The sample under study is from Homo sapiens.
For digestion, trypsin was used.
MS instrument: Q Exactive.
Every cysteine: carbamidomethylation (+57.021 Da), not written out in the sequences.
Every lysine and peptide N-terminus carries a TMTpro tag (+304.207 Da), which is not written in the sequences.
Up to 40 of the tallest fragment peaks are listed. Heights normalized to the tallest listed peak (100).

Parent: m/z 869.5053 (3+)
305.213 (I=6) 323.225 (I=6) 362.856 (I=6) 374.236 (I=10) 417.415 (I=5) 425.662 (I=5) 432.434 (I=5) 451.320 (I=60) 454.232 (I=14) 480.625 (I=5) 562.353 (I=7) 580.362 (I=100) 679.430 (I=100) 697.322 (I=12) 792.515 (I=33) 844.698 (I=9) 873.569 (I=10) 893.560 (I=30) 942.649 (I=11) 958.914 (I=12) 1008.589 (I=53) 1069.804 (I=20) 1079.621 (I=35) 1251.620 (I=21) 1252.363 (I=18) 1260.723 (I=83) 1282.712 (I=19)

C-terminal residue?
Residue: lysine (K).

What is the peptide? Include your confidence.
RWLLLCNPGLADTIVEK - 0.99

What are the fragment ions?
305.213	tag ion
451.320	y1
454.232	int PGLAD
562.353	y2-H2O
580.362	y2
679.430	y3
792.515	y4
873.569	b4
893.560	y5
1008.589	y6
1079.621	y7
1260.723	b7

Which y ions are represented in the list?
y1, y2, y3, y4, y5, y6 and y7.